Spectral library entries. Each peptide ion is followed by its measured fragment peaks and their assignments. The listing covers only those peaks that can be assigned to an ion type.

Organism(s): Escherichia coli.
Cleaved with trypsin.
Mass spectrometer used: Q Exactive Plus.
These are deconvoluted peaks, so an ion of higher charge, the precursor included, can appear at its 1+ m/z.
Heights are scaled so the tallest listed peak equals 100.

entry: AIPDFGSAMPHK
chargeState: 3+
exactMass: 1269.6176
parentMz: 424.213
x: [110.072, 120.081, 129.102, 130.086, 147.113, 157.133, 185.091, 213.087, 235.118, 284.170, 381.222, 543.760, 727.356, 874.418]
int: [20, 29, 48, 12, 19, 100, 8, 45, 11, 9, 48, 7, 12, 28]
annotation: ["H immonium", "F immonium", "y(1)-H2O", "y(1)-NH3", "y(1)", "a(2)", "internal PD-CO", "internal PD", "internal PH", "y(2)", "y(3)", "y(10)²⁺", "y(7)", "y(8)"]
P(correct): 99%

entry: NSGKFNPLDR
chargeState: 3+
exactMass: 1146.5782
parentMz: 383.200
x: [120.081, 174.087, 175.118, 186.123, 290.147, 403.229, 500.284, 517.279, 614.325, 761.396]
int: [19, 8, 38, 4, 33, 30, 100, 4, 8, 29]
annotation: ["F immonium", "a(2)", "y(1)", "internal GK", "y(2)", "y(3)", "y(4)", "y(9)²⁺", "y(5)", "y(6)"]
P(correct): 99%